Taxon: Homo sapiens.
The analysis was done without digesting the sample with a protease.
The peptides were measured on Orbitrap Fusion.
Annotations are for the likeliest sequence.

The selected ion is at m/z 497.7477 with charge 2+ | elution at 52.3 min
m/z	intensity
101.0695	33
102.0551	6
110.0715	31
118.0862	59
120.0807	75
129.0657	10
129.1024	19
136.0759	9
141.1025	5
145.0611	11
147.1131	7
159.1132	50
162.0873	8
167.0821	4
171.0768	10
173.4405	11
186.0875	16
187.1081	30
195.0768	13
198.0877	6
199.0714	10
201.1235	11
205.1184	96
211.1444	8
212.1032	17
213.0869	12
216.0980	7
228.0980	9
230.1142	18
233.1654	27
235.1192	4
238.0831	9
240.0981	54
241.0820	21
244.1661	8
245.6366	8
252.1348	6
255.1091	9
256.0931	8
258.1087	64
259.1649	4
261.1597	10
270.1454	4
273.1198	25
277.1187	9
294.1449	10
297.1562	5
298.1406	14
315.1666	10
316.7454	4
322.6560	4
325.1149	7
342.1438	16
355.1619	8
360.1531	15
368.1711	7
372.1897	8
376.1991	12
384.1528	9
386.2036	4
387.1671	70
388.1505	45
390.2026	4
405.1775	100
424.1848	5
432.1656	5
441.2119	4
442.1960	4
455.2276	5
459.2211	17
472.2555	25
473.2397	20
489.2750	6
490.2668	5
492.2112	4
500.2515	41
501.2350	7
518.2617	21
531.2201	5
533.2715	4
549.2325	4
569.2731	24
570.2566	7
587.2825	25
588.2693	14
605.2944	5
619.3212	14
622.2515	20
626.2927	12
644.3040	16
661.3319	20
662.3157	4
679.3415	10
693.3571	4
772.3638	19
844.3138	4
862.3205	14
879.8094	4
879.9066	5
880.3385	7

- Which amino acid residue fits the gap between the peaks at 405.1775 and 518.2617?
  The spacing comes out at 113.0842. That corresponds to leucine or isoleucine (L/I), residue mass 113.0841.

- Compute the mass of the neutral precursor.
  That works out to 993.481 Da: (m/z − 1.00728) × 2.

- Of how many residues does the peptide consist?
  The peptide is 9 residues long.

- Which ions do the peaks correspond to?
  101.0695 a1
102.0551 E immonium
118.0862 y1
120.0807 F immonium
145.0611 int(SG)
186.0875 int(GQ)
187.1081 y2-H2O
198.0877 int(QS-H2O)
201.1235 int(IS)
205.1184 y2
216.0980 int(QS)
230.1142 a2
233.1654 int(FI-CO)
240.0981 b2-H2O
241.0820 b2-NH3
255.1091 int(SGQ-H2O)
258.1087 b2
261.1597 int(FI)
273.1198 int(SGQ)
277.1187 int(EF)
315.1666 y3-H2O
360.1531 int(SGQS)
372.1897 y4-H2O
386.2036 int(ISGQ)
387.1671 b3-H2O
388.1505 b3-NH3
390.2026 y4
405.1775 b3
459.2211 y5-H2O
490.2668 a4
500.2515 b4-H2O
501.2350 b4-NH3
518.2617 b4
587.2825 b5-H2O
588.2693 b5-NH3
605.2944 b5
644.3040 b6-H2O
662.3157 b6
772.3638 b7-H2O

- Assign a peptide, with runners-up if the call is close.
  QEFISGQSV (prob. 0.99)